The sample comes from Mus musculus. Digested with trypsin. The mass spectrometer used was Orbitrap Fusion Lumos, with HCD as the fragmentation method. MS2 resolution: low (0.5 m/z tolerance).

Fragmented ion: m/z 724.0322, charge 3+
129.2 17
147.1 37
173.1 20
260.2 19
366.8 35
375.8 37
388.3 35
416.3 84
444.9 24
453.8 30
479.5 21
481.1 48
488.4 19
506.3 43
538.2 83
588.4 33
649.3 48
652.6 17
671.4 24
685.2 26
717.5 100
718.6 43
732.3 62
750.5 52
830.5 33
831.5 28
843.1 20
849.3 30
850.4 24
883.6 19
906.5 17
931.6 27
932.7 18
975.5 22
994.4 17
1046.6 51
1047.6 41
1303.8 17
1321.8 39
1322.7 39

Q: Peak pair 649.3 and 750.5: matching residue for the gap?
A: The observed gap, 101.2, agrees with the residue mass of threonine (T), 101.0.

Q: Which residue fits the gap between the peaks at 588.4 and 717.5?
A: The peaks are 129.1 apart, matching glutamate (E) with residue mass 129.0.

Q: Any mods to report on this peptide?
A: Negative.

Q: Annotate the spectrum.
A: y1 +K (147.1) | y2 +L (260.2) | y3 +Q (388.3) | y5 +TV (588.4) | y6 +E (717.5) | y7 +L (830.5) | y8 +T (931.6) | y9 +D (1046.6) | y12 +GSM (1321.8) | b8 (649.3) | b9 +T (750.5) | b9++ (375.8) | b11 +VG (906.5) | b11++ (453.8) | y1-H2O (129.2) | y12-H2O (1303.8) | y12-H2O++ (652.6) | b9-H2O (732.3) | b11-H2O++ (444.9) | b12-H2O (975.5) | b12-H2O++ (488.4) | y6 iso1 (718.6) | y8 iso1 (932.7) | y9 iso1 (1047.6) | y12 iso1 (1322.7)

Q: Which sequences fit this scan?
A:
1. HAGAGSPATVGSMDTLETVQLK [almost certain]

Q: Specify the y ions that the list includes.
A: y1, y2, y3, y5, y6, y7, y8, y9 and y12.

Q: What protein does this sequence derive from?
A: Testis-specific Y-encoded-like protein 5 (Tspyl5, Q69ZB3), residues 184 to 205.

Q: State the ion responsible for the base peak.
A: The peak at m/z 717.5 is y6: the last 6 residues (ETVQLK), charge 1+.